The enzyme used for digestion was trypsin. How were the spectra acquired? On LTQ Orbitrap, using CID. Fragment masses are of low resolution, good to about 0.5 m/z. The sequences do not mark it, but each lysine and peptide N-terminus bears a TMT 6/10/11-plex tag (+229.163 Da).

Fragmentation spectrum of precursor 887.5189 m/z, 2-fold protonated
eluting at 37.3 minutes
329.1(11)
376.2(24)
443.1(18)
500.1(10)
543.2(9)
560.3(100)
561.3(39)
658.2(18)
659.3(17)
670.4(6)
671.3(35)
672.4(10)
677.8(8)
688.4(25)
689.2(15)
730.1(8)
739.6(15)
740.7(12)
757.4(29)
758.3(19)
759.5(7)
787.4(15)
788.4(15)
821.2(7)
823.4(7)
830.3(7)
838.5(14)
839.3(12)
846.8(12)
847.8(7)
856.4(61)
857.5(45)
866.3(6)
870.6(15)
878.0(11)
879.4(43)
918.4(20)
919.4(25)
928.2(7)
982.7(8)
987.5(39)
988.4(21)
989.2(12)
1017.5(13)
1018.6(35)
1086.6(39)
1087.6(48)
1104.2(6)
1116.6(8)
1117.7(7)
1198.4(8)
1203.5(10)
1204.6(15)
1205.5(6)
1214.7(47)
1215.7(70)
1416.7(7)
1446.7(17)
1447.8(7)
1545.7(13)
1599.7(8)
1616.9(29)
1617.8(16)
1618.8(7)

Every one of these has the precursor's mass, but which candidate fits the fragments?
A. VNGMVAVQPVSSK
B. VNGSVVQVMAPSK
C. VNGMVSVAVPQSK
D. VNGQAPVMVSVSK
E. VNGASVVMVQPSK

The answer is E, VNGASVVMVQPSK.

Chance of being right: 0.99
Fragment annotation:
y1: 376.2
y3: 560.3
y4: 688.4
y5: 787.4
y6: 918.4
y7: 1017.5
y8: 1116.6
y9: 1203.5
b1: 329.1
b2: 443.1
b3: 500.1
b5: 658.2
b6: 757.4
b7: 856.4
b8: 987.5
b9: 1086.6
b10: 1214.7
y4-18: 670.4
y4-17: 671.3
b7-18: 838.5
a4 or y3-17: 543.2
parent-17^2+: 879.4
y3 M+1: 561.3
y4-17 M+1: 672.4
b8 M+1: 988.4
y8 M+1: 1117.7